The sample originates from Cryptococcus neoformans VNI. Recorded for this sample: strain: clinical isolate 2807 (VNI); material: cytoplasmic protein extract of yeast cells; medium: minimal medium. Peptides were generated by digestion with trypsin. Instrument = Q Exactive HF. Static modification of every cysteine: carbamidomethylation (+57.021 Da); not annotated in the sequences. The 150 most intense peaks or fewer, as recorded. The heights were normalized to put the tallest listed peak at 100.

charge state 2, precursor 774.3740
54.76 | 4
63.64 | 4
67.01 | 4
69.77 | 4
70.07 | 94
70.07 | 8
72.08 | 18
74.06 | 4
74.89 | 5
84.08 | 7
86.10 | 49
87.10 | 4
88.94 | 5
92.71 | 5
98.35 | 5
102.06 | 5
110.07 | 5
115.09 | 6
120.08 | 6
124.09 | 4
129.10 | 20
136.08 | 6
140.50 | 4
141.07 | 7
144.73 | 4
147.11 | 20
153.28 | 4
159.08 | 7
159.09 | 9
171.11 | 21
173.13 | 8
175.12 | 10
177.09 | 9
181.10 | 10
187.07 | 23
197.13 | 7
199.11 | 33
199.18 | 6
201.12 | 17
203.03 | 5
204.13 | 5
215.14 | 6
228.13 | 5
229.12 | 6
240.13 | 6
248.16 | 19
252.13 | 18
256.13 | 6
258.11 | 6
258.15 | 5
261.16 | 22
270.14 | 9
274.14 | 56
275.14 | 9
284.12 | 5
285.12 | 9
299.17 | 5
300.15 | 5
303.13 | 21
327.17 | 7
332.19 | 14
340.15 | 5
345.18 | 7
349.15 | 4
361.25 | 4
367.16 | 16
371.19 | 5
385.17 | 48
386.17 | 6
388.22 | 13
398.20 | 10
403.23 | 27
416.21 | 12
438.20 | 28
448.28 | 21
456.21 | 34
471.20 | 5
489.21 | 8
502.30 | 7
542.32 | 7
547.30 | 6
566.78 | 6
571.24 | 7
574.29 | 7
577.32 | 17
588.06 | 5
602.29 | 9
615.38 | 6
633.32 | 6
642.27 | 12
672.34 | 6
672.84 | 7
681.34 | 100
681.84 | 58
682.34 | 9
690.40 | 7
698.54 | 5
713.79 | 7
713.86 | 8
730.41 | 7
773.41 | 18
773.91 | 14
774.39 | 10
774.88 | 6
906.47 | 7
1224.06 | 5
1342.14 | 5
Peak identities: imm(P) 70.07, imm(T) 74.06, imm(K-17) 84.08, imm(L/I) 86.10, imm(L/I)+i 87.10, imm(E) 102.06, y1-18 129.10, y1 147.11, a2 159.08, internal PT-28 171.11, internal PT-18 181.10, b2 187.07, internal LT-18 197.13, internal PT 199.11, internal LT 215.14, y2 248.16, internal PTA-18 252.13, a3 256.13, internal ADA 258.11, internal PTA 270.14, b3 284.12, y3 361.25, b4-18 367.16, b4 385.17, b4+i 386.17, b5-18 438.20, y4 448.28, b5 456.21, b6 571.24, y5 577.32, b7 642.27, y13-18(2+) 672.34, y13-18(2+)+i 672.84, y13(2+) 681.34, y13(2+)+i 681.84, y13(2+)+2i 682.34, y6 690.40, y8 906.47
Leading candidate: ADPTADASEIESLTK (prob. 0.99)
PTMs: none
Monoisotopic mass: 1546.7362 Da
Mass error: -1.8 ppm
Explained intensity: 57%
Bond coverage: 12 of 14
Protein: NADH:ubiquinone reductase (non-electrogenic) (CNAG_00788, J9VK13)
Residues: 468-482
Protein's organism: Cryptococcus neoformans
Observed mass: 1546.733 Da
Order not fixed by the main ion series: A1-D2, S8-E9
Probably mixed in: ISGSAWDTDLVAAGGK [z=2] - b2 201.12, y2 204.13, b3 258.15, y3 261.16, y4 332.19, b4 345.18, y5 403.23, b5 416.21, y6 502.30, b6 602.29, y7 615.38, y8 730.41